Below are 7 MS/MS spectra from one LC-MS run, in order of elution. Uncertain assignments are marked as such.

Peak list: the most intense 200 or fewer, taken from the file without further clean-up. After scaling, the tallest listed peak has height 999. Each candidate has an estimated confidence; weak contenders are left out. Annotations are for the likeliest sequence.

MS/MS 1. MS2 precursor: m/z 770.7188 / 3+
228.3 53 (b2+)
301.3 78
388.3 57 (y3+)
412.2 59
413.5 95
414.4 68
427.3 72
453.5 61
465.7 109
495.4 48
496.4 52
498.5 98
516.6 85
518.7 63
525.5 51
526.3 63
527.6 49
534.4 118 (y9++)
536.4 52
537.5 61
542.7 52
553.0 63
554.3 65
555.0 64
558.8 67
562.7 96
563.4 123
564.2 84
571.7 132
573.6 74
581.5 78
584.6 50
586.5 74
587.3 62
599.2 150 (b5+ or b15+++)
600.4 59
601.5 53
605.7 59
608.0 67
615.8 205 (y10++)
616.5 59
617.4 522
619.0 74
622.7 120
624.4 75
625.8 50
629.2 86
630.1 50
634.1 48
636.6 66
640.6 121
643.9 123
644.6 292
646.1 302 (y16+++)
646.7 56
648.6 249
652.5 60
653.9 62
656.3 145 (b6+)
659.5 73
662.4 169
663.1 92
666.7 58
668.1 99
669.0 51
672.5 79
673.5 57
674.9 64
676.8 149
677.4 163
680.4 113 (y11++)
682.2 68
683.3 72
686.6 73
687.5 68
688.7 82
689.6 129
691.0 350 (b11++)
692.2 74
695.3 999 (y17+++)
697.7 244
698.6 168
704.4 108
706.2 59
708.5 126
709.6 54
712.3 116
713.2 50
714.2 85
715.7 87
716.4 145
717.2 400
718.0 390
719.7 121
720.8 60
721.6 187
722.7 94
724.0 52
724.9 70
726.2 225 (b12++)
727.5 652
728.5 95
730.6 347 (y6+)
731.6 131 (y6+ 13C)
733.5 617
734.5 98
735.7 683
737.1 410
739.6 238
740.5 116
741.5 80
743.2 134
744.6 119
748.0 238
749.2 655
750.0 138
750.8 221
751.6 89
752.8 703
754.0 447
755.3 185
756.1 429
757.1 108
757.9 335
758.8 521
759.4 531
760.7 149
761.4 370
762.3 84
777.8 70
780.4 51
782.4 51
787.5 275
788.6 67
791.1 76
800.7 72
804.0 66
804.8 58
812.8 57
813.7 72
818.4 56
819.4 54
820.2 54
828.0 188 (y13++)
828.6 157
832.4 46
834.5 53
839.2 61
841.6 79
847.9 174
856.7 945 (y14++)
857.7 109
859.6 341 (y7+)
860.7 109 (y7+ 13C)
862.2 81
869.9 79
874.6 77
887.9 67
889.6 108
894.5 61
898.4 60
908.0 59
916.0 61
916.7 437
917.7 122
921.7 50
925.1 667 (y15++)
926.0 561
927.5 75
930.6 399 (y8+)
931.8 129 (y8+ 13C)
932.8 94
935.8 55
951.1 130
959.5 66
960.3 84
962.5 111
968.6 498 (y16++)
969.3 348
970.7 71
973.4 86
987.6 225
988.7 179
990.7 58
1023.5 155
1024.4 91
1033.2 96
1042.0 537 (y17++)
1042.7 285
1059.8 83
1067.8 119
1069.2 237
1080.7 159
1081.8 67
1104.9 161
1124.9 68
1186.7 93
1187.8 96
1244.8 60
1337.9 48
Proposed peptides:
* LNFSHGTH[Carbamidomethyl]EYHAETIKNVR | 0.40
* LNFSH[Carbamidomethyl]GTHEYHAETIKNVR | 0.10
* LNFSHGTHE[Carbamidomethyl]YHAETIKNVR | 0.10
* LNFSHGTHEYH[Carbamidomethyl]AETIKNVR | 0.05
The site of the modification is ambiguous.

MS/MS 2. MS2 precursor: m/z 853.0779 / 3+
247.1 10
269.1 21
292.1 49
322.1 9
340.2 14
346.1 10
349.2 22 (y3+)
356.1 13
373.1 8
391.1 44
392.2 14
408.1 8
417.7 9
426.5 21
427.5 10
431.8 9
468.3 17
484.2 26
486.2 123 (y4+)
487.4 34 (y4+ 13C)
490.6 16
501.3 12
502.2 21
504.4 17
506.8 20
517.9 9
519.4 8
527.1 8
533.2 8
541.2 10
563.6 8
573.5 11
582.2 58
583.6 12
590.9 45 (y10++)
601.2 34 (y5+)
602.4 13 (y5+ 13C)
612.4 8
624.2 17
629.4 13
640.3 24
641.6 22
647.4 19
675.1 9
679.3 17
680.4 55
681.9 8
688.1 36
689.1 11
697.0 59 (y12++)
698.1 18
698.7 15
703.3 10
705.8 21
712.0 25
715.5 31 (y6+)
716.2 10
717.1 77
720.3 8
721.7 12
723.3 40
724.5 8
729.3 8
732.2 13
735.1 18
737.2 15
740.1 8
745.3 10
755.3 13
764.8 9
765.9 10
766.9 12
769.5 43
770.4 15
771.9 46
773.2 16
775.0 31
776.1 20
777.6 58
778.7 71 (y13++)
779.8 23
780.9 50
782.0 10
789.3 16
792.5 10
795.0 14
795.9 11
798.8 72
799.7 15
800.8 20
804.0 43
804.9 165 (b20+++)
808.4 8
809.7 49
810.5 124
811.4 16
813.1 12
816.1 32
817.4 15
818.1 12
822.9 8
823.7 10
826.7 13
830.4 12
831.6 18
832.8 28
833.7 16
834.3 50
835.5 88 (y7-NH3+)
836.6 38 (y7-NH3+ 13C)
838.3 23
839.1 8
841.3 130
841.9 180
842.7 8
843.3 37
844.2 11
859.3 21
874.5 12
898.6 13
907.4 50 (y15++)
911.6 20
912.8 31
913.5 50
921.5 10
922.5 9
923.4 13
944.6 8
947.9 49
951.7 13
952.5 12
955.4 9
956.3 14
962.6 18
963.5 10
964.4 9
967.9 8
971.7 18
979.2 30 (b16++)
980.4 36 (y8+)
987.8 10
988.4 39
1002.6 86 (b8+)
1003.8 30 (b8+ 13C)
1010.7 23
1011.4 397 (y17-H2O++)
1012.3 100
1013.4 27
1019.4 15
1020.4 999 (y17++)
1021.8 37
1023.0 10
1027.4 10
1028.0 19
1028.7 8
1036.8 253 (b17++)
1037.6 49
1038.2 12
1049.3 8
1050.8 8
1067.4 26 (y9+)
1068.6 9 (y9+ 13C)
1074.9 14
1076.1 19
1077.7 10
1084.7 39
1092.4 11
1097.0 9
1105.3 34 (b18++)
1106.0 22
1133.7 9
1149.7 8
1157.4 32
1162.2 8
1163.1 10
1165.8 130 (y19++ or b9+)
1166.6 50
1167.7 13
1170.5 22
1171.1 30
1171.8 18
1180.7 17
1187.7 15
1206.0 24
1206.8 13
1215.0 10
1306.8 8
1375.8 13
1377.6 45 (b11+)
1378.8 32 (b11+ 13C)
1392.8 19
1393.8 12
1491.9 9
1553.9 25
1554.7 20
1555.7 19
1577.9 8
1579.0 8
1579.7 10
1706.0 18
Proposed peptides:
* LNYKPQEEYPDLSKHNN[Deamidated]HMAK | 0.95
* LNYKPQEEYPDLSKHN[Deamidated]NHMAK | 0.05
The site of the modification is ambiguous.
Molecular formula: C112H169N31O36S
Error: +2.0 ppm

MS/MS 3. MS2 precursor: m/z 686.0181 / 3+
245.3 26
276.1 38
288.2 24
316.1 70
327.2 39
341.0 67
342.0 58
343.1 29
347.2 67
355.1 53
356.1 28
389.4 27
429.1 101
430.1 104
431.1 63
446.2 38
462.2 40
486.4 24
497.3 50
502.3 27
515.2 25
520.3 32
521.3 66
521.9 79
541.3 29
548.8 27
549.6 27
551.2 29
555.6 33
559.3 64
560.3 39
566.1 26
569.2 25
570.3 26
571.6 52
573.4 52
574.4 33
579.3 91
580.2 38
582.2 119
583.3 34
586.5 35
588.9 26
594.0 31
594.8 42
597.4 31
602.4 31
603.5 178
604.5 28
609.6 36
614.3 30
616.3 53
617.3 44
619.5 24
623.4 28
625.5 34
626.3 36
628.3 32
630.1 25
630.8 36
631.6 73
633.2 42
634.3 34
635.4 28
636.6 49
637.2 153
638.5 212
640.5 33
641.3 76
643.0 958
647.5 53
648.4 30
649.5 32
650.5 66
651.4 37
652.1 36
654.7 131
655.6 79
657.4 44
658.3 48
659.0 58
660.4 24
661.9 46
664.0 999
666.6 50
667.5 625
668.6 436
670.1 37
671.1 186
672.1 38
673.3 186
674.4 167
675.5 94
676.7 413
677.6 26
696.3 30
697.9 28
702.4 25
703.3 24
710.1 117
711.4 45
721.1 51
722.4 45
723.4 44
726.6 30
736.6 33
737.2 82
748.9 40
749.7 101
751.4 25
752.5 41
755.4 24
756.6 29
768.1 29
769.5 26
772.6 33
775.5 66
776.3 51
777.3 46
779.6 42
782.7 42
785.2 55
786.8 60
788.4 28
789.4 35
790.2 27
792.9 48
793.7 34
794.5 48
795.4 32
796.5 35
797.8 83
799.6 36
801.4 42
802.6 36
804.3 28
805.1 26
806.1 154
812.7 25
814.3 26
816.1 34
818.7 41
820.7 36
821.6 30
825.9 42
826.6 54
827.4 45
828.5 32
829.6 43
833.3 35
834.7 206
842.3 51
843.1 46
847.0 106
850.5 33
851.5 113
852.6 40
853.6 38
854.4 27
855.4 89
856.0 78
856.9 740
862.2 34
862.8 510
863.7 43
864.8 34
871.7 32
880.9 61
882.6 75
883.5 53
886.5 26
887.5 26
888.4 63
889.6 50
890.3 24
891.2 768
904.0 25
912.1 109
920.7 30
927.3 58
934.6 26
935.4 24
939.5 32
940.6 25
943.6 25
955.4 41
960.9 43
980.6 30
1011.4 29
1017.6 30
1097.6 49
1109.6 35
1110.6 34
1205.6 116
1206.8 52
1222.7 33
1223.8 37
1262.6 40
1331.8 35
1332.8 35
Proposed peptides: no confident match

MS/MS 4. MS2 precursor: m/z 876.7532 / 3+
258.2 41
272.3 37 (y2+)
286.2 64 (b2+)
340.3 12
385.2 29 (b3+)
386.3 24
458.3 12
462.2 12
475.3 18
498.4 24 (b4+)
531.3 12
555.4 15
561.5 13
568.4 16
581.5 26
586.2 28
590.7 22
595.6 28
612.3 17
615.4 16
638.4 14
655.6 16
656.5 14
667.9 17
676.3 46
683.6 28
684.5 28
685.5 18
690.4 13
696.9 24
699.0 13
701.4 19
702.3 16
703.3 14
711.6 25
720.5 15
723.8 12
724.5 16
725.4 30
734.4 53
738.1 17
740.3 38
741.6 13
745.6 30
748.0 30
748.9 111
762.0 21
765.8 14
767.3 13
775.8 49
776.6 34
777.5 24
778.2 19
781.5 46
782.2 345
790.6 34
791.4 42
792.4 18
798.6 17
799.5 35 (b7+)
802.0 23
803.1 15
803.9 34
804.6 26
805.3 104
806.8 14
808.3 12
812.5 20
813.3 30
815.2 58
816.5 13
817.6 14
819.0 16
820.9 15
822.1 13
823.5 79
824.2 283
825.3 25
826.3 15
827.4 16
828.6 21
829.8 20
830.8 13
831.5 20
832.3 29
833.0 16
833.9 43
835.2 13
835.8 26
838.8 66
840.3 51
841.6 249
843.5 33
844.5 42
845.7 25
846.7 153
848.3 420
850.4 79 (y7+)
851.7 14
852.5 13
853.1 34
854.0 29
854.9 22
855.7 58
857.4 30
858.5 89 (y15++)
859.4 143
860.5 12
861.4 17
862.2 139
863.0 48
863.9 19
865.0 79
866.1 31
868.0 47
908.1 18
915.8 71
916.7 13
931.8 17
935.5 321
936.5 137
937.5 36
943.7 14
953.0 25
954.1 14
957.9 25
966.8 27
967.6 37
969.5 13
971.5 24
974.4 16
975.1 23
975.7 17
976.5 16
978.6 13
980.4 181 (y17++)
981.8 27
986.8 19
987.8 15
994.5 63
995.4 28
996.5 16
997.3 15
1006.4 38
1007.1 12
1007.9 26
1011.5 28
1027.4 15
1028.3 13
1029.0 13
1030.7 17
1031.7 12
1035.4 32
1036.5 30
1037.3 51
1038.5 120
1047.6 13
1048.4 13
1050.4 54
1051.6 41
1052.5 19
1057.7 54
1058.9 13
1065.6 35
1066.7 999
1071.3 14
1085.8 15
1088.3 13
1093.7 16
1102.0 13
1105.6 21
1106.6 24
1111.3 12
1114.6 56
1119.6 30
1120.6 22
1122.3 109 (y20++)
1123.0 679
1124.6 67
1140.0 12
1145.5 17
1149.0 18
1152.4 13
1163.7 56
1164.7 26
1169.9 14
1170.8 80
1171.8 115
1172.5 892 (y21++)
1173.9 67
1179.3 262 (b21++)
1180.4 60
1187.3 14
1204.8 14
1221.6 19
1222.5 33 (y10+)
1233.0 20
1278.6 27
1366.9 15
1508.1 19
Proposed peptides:
* WVVIGDENYGEGSSREH[Carbamidomethyl]AALEPR | 0.35

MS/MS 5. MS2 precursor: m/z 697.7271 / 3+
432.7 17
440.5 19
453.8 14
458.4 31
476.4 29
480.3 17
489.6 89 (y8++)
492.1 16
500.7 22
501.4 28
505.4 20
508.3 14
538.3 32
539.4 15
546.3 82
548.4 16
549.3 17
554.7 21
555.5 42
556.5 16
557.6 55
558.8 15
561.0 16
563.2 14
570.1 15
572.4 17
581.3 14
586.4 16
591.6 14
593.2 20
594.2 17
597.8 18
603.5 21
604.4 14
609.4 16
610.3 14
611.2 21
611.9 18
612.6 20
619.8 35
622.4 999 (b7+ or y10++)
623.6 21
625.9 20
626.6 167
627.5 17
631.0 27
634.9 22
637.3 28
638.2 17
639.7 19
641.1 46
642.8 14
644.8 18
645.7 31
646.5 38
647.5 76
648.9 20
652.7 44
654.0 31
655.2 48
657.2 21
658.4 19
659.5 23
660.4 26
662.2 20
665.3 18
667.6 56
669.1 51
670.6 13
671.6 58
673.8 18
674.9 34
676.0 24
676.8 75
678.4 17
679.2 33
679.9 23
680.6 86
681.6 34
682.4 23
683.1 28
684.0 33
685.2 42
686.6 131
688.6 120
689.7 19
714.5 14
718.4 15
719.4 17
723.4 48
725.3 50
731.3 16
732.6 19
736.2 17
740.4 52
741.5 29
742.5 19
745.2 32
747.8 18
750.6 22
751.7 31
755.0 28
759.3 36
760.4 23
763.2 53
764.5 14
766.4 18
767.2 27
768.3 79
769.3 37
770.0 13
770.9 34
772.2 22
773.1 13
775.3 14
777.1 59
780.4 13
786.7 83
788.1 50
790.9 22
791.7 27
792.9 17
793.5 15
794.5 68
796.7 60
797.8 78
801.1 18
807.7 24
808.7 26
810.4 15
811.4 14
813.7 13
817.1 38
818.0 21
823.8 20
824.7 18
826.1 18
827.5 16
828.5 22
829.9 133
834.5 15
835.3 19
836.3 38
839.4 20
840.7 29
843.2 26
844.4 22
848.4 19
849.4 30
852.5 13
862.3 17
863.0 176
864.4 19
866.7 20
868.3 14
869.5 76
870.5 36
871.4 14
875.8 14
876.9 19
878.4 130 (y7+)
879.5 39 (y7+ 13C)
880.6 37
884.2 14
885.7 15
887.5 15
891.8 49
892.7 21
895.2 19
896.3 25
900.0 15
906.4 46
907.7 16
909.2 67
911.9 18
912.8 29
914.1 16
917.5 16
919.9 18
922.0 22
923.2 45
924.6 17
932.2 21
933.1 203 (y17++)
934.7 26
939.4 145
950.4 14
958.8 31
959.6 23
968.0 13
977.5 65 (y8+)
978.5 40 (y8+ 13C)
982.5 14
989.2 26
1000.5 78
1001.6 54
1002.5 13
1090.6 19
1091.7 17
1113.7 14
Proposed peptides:
* IIPPGSGIIHQ[Deamidated]VNLEYLAR | 0.20
* IIPPGSGIIHQVN[Deamidated]LEYLAR | 0.05
The site of the modification is ambiguous.

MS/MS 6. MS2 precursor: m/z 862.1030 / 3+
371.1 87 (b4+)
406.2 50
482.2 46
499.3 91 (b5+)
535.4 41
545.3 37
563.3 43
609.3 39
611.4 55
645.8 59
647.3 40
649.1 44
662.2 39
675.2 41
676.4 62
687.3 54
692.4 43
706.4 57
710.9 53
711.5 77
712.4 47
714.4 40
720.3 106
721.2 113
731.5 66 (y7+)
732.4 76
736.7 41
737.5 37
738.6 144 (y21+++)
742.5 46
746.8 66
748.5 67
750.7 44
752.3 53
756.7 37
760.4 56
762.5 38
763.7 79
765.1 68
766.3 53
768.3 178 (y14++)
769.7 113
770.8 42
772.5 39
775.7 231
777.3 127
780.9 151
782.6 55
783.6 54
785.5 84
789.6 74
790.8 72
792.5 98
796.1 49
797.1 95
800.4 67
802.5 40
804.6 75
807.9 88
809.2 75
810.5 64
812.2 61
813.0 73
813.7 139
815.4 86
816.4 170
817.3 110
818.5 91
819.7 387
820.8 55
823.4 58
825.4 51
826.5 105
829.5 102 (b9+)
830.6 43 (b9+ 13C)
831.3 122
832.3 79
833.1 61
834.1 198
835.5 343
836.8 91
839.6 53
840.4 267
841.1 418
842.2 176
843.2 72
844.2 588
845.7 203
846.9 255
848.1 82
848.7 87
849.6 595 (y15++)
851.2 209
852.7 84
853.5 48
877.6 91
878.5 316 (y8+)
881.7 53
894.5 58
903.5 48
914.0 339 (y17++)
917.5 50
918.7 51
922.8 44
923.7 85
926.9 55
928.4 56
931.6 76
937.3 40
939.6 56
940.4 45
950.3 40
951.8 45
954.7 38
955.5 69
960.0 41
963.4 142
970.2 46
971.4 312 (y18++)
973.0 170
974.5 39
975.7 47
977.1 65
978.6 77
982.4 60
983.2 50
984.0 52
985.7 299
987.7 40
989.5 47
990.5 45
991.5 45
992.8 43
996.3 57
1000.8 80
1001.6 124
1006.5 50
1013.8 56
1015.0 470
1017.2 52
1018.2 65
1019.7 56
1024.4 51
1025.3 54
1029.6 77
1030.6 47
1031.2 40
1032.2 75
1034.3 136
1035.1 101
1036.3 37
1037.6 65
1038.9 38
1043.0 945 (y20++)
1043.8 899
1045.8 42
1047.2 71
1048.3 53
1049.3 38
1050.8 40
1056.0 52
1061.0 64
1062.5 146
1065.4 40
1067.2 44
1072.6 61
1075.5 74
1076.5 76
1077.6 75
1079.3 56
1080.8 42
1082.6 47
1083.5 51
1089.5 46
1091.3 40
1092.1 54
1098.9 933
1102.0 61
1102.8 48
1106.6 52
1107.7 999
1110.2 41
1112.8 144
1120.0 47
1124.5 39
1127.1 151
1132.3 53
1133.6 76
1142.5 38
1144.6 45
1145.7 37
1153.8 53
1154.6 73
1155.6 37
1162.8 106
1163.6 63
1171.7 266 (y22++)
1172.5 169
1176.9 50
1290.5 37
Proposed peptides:
* AGLEQGSDAGYLAESQKFGELALTK isolated at M+1 | 0.70
* AGLEQGSDAGYLAESQ[Deamidated]KFGELALTK | 0.10
A deamidated peptide is hard to tell from a heavier isotope of the unmodified one.

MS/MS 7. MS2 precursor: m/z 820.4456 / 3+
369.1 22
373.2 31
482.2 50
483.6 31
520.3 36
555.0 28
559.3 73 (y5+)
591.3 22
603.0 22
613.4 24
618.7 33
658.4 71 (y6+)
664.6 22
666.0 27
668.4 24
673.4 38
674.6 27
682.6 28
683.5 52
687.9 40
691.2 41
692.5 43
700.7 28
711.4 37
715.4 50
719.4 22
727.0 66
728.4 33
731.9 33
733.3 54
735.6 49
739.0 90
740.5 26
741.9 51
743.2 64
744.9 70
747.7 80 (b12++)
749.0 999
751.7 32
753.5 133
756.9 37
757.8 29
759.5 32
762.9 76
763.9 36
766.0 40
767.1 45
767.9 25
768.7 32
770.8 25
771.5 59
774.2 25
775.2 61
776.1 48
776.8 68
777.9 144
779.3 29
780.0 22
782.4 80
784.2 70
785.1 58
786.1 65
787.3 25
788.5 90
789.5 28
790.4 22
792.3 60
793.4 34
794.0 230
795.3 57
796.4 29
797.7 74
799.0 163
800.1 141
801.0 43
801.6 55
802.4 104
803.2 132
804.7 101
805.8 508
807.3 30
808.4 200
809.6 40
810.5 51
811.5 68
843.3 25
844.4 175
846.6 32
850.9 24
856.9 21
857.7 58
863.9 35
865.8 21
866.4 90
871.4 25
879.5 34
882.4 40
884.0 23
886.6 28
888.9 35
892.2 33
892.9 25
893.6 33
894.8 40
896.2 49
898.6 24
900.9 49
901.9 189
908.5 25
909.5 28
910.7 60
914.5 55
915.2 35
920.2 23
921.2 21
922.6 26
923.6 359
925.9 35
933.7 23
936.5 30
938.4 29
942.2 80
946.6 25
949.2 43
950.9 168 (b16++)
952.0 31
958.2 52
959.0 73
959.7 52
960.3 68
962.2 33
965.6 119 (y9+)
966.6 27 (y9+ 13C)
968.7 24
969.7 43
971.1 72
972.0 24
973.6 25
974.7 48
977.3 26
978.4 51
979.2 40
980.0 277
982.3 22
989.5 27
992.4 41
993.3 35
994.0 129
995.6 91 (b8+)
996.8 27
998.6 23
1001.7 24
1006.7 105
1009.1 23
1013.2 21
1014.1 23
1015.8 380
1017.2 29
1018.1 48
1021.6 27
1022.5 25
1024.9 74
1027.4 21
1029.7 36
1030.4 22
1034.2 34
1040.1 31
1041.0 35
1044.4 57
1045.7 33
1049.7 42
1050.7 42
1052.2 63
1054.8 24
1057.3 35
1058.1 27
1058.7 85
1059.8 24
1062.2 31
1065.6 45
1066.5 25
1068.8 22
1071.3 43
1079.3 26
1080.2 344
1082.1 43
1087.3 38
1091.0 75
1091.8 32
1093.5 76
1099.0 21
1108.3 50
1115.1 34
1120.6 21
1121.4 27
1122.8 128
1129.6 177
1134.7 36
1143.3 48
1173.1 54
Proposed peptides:
* LLREELQLLQEQGSYVGEVVR isolated at M+1 | 0.35
* LLREELQLLQEQ[Deamidated]GSYVGEVVR | 0.35
* LLREELQLLQ[Deamidated]EQGSYVGEVVR | 0.20

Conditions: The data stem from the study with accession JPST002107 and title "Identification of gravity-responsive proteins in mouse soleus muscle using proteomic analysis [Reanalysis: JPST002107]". Biological source: Mus musculus. Proteins were cut into peptides with trypsin. Which instrument and fragmentation? LTQ Orbitrap Elite and CID. Expect fragment mass errors of up to 0.5 m/z.